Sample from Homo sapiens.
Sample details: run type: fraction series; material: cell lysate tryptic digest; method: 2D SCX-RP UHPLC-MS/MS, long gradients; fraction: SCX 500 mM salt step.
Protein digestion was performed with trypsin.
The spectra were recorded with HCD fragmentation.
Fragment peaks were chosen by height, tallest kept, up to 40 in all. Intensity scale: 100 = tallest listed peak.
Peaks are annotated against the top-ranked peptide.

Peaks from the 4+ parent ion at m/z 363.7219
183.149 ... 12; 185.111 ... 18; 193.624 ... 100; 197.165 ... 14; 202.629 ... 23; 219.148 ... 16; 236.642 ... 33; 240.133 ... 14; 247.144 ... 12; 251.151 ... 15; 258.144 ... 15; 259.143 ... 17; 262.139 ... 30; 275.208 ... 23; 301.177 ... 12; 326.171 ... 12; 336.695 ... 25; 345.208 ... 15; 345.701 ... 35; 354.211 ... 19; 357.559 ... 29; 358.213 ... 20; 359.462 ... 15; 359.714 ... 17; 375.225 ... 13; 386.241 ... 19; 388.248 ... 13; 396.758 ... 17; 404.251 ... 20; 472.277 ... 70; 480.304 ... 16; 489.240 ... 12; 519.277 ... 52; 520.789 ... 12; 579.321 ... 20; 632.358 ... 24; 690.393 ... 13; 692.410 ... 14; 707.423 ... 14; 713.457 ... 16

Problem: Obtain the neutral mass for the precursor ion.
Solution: Taking the proton mass 1.00728 off the m/z and then multiplying by 4 gives 1450.858 Da.

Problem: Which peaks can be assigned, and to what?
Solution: 275.21 [y2 +KK], 404.25 [y3 +E], 202.63 [y3++], 519.28 [y4 +D], 632.36 [y5 +L], 520.79 [y9++], 707.42 [b7], 354.21 [b7++], 386.24 [y3-H2O], 193.62 [y3-H2O++], 690.39 [b7-NH3], 345.21 [b7-H2O++], 345.70 [b7-NH3++], 359.46 [precursor-NH3++++], 240.13 [internal EK-H2O], 251.15 [internal IH], 258.14 [internal EK], 359.71 [precursor-NH3++++ isotope]

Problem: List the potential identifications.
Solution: KLGIHSALLDEKK (0.99)

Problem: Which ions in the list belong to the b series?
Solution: b7.

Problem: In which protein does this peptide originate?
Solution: Glutaredoxin-related protein 5, mitochondrial (GLRX5, Q86SX6), residues 140 to 152.